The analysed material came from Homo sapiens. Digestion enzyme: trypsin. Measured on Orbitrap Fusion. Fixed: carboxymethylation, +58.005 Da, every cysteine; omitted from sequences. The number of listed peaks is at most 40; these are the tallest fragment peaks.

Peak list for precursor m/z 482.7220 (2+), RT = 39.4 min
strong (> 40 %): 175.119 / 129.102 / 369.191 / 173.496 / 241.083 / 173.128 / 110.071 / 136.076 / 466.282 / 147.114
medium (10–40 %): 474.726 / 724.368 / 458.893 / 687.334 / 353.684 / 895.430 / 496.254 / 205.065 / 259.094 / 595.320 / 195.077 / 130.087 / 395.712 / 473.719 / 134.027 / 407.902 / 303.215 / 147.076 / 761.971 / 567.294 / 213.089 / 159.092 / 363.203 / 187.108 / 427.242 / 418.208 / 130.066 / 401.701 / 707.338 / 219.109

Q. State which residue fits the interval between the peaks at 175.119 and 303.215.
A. The distance between the peaks is 128.096, which fits the residue mass of lysine (K), 128.095.

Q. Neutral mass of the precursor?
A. It is 963.429 Da, since (m/z − 1.00728) × 2 gives that value.

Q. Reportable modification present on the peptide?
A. Yes, it carries cyclisation to pyroglutamate on the N-terminus.

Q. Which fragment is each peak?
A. 136.076: imm. Y, 175.119: y1, 213.089: a2, 241.083: b2, 303.215: y2, 353.684: y5-H2O^2+, 418.208: y6-H2O^2+, 466.282: y3, 473.719: parent-H2O^2+, 595.320: y4, 707.338: y5-NH3, 724.368: y5

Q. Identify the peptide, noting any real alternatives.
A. (-17.03)-QEEEYKR [secure, 99%]

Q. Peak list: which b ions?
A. b2.

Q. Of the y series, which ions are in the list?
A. y1, y2, y3, y4 and y5.

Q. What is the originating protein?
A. Splicing factor, suppressor of white-apricot homolog (SFSWAP, Q12872), residues 129 to 135.